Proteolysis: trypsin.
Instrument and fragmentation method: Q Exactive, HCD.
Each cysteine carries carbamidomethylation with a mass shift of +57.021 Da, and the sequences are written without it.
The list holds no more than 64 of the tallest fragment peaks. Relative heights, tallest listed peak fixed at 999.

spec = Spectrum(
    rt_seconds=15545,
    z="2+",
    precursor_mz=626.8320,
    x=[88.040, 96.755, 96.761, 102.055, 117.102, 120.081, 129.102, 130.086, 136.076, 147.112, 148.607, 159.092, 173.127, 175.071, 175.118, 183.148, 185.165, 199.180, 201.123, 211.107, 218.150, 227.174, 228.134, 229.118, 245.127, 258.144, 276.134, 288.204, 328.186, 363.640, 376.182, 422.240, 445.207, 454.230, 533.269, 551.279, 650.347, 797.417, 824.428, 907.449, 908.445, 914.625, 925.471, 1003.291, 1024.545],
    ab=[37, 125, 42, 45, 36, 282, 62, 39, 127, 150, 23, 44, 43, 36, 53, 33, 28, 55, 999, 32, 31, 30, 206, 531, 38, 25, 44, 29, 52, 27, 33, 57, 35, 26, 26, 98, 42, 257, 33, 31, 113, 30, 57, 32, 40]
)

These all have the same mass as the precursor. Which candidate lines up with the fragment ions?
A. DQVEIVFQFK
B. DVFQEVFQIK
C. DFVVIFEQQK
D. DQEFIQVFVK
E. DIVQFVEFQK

Which one? E, DIVQFVEFQK. b and y ions that find a matching peak: 2 for A, 1 for B, 1 for C, 1 for D and 9 for E.

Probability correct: 99%
Peak labels:
| m/z | ion |
|---|---|
| 147.112 | y1+ |
| 422.240 | y3+ |
| 551.279 | y4+ |
| 650.347 | y5+ |
| 797.417 | y6+ |
| 925.471 | y7+ |
| 1024.545 | y8+ |
| 229.118 | b2+ |
| 328.186 | b3+ |
| 129.102 | y1-H2O+ |
| 130.086 | y1-NH3+ |
| 258.144 | y2-NH3+ |
| 533.269 | y4-H2O+ |
| 908.445 | y7-NH3+ |
| 454.230 | y7-H2O++ |
| 211.107 | b2-H2O+ |
| 88.040 | a1+ |
| 201.123 | a2+ |
| 228.134 | VQ internal |
| 276.134 | QF internal |
| 102.055 | imm(E) |
| 120.081 | imm(F) |